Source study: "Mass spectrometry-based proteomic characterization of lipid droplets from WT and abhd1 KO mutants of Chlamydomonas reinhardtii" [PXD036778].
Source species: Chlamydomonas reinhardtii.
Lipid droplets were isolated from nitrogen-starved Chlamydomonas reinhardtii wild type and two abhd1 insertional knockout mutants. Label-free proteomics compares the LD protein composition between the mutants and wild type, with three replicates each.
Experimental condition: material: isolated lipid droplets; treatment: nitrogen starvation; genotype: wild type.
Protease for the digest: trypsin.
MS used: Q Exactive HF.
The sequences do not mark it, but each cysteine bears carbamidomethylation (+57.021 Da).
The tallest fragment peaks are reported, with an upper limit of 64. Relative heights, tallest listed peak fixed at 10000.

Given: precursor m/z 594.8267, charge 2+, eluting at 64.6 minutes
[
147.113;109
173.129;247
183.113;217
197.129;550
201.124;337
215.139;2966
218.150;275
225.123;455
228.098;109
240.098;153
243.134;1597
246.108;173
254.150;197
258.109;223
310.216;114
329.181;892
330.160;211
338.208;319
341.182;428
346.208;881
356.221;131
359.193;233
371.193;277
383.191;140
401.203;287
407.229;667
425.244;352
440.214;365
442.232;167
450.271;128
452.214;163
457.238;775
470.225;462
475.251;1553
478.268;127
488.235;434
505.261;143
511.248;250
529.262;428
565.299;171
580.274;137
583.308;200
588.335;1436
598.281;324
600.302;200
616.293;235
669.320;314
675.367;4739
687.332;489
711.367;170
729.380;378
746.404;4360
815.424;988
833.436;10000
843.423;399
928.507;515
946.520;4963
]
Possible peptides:
- ELLSASLEQAK (0.99)
Elemental formula: C51H89N13O19; Monoisotopic mass: 1187.6398 Da; Mass error: -0.8 ppm; Share of listed intensity explained: 84%; Bonds covered: 9 of 10; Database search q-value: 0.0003; Precursor neutral mass: 1187.639 Da; Residues the ladder does not order: E1-L2
Peaks accounted for: 833.436 [y8], 946.520 [y9], 675.367 [y6], 746.404 [y7], 215.139 [a2], 243.134 [b2], 475.251 [y4], 588.335 [y5], 815.424 [y8-H2O], 329.181 [y3-NH3], 346.208 [y3], 457.238 [y4-H2O], 928.507 [y9-H2O], 225.123 [b2-H2O], 729.380 [y7-NH3], 425.244 [b4-H2O], 201.124 [y2-NH3], 338.208 [b3-H2O], 401.203 [internal ASLE], 371.193 [internal LEQ], 218.150 [y2], 359.193 [internal LSAS], 258.109 [internal EQ], 583.308 [b6-H2O], 246.108 [internal SAS], 442.232 [internal LEQA], 240.098 [internal EQ-H2O], 356.221 [b3], 147.113 [y1], 228.098 [internal SAS-H2O]